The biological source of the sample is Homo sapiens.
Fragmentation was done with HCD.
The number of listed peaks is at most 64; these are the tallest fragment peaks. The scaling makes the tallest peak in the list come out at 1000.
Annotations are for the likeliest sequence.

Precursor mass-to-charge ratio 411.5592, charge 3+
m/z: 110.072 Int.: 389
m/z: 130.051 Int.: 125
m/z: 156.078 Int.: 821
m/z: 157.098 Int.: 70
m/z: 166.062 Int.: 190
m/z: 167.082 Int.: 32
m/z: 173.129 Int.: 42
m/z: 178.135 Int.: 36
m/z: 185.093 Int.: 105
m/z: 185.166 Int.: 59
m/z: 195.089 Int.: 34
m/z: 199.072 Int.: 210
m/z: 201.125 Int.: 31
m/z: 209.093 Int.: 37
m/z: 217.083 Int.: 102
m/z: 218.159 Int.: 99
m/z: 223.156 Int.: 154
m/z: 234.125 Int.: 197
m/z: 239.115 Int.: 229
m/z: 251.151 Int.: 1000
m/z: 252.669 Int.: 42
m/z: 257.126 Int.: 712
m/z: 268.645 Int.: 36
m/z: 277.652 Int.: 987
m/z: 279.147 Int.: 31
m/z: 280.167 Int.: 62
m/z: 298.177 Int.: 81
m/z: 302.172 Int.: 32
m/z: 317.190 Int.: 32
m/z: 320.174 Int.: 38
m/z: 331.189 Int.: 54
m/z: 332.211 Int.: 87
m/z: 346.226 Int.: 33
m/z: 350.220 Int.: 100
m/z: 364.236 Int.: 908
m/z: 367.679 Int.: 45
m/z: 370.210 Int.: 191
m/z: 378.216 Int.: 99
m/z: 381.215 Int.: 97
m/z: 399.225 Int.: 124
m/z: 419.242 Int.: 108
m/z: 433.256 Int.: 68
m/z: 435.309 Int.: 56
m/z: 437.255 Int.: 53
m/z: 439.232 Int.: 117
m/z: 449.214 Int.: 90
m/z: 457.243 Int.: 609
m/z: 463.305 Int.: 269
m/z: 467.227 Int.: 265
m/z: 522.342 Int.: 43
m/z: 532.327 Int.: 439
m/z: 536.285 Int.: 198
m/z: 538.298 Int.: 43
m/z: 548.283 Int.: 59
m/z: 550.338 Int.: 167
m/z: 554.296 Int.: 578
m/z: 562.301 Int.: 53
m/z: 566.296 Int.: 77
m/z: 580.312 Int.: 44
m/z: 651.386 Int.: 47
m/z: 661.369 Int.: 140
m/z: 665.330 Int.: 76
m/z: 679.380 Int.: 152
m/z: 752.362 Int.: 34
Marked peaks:
110.072: H immonium
156.078: y1
157.098: PS-CO internal
167.082: PS-H2O internal
173.129: SI-CO internal
185.093: PS internal
199.072: SE-H2O internal
201.125: SI internal
217.083: SE internal
223.156: a2
239.115: y2-H2O
251.151: b2
257.126: y2
268.645: y5-H2O²⁺
277.652: y5²⁺
280.167: PSI-H2O internal
298.177: PSI internal
302.172: SIT internal
331.189: b6-H2O²⁺
346.226: b3-H2O
350.220: HLV internal
364.236: b3
370.210: y3
399.225: PSIT internal
435.309: a4
437.255: HLVS internal
439.232: y4-H2O
457.243: y4
463.305: b4
522.342: a5
532.327: b5-H2O
536.285: y5-H2O
550.338: b5
554.296: y5
651.386: a6
661.369: b6-H2O
665.330: y6-H2O
679.380: b6
752.362: y7-H2O
ID: IHLVSEPSITH
Probability correct: 99%
Elemental formula: C55H89N15O17
Calculated mass: 1231.6561 Da
Protein match: DNA repair protein XRCC4 (XRCC4, Q13426)
Position in protein: 8-18
Order not fixed by the main ion series: I1-H2